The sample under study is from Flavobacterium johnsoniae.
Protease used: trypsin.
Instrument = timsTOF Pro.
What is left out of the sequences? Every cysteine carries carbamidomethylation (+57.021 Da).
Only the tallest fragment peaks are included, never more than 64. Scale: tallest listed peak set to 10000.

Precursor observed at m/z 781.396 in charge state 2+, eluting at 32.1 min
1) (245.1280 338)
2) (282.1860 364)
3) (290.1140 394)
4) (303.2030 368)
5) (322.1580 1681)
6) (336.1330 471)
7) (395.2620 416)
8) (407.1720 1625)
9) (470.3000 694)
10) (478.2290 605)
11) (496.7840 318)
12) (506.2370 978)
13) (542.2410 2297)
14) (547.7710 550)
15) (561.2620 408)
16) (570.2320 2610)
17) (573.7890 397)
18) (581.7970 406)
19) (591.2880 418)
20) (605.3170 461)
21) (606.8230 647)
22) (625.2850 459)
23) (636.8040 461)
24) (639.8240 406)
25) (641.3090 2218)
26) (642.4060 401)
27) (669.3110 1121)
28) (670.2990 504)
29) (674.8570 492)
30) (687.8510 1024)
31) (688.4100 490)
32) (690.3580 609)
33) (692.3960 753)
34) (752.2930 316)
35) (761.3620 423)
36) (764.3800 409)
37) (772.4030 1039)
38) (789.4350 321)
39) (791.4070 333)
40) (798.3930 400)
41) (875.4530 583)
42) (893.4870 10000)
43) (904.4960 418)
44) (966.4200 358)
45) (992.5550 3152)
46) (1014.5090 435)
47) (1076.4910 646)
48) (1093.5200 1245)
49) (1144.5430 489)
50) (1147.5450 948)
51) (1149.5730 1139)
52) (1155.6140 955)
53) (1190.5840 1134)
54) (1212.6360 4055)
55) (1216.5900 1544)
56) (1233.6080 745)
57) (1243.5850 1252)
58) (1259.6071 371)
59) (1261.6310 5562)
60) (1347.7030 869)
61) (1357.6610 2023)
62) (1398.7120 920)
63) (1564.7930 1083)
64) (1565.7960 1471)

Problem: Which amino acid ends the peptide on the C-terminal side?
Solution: That is lysine (K).

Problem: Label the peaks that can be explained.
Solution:
303.2030 y3 +VGK
893.4870 y8
992.5550 y9 +V
496.7840 y9 2+
1155.6140 y10 +Y
1212.6360 y11 +G
606.8230 y11 2+
1398.7120 y12 +W
407.1720 b3 +YWG
570.2320 b4 +Y
669.3110 b5 +V
1259.6071 b10
322.1580 a2
542.2410 a4
641.3090 a5
506.2370 int WGYV
591.2880 int PENHI
690.3580 int PENHIV

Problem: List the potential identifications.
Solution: YWGYVPENHIVGK (99%)

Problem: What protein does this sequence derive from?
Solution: Signal peptidase I (BKM63_02345, A0A1J7CBE9), residues 443 to 455 (other genes whose proteins hold it: 1).

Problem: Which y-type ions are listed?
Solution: y3, y8, y9, y10, y11 and y12.

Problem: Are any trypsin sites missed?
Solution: Zero.

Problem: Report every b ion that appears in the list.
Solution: b3, b4, b5 and b10.